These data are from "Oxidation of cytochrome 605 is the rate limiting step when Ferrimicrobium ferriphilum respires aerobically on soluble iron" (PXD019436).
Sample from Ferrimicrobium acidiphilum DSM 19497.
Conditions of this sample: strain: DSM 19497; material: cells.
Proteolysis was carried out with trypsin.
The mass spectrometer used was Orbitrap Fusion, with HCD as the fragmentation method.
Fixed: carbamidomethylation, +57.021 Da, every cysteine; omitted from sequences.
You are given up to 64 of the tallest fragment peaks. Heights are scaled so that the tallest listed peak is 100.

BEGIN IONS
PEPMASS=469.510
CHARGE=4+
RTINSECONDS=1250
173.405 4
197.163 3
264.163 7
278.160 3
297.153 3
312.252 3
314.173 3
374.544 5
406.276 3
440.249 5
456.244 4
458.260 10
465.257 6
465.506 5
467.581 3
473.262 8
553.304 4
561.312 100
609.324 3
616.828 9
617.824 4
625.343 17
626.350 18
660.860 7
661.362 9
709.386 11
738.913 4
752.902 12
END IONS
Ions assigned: 456.244 = y8^2; 561.312 = y10^2 +PL; 374.544 = y10^3; 660.860 = y12^2 +AQ; 709.386 = y13^2 +P; 473.262 = y13^3; 752.902 = y14^2 +S; 458.260 = b4; 278.160 = b5^2 +P; 626.350 = b6 +A; 625.343 = b11^2; 738.913 = b14^2 +VGA; 440.249 = b4-18; 609.324 = b6-17; 465.257 = parent-17^4; 297.153 = int PAQ; 465.506 = parent-17^4+i; 661.362 = y12^2+i
Candidates:
  KLESPAQPLRQ(deam)VGAHSR (90%)
PTMs: deamidation on Q11
Elemental formula: C80H135N27O25
Calculated monoisotopic mass: 1874.0122 Da
Intensity explained: 84%
Backbone bonds with an ion: 8 of 16
Protein's organism: Ferrimicrobium acidiphilum
Measured neutral mass: 1874.011 Da
Order not shown by the fragments: K1-E3, P8-L9, R10-Q11, V12-A14, H15-R17